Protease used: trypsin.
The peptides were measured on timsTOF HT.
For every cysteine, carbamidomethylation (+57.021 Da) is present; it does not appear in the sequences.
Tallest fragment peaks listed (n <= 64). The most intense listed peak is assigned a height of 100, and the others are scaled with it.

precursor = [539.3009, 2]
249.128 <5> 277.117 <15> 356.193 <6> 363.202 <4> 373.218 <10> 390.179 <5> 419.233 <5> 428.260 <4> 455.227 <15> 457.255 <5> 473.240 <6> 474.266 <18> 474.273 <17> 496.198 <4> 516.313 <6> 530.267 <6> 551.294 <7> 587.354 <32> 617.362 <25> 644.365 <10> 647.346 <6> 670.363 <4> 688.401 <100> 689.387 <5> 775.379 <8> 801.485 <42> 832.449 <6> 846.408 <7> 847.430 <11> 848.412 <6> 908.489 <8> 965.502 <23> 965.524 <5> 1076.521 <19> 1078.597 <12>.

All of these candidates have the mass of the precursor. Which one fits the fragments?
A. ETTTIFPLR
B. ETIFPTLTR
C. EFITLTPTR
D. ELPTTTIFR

(C)

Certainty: 0.99
Ions assigned:
249.13  a2
277.12  b2
356.19  y3-17
373.22  y3
473.24  b4-18
474.27  y4
587.35  y5
688.40  y6
801.49  y7
Apparently also in the isolation window: LGGYATLDLR (2+), giving y4 516.31, y5 617.36, y8 908.49, y9 965.50